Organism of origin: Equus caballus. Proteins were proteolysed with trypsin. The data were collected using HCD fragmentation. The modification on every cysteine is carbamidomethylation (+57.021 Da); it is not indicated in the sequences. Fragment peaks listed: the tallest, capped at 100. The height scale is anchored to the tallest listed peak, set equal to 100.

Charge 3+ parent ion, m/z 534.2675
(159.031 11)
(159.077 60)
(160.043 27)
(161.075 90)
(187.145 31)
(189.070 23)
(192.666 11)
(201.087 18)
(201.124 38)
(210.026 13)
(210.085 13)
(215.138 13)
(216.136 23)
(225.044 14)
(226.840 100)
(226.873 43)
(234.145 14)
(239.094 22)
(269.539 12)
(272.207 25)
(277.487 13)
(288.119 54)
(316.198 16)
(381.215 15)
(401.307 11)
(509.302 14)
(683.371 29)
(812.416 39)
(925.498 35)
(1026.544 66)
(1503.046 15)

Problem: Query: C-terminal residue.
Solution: Lysine, K.

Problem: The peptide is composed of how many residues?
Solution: 15 residues long.

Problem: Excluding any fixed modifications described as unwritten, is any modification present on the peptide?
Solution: None.

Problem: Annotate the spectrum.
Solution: 161.075 [a2] | 189.070 [b2] | 216.136 [y2-H2O] | 234.145 [y2] | 288.119 [internal SAE] | 381.215 [y3] | 509.302 [y4] | 683.371 [y6] | 812.416 [y7] | 925.498 [y8] | 1026.544 [y9]

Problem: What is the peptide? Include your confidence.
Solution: GMSAEVTIESSKFSK
P(correct): 99%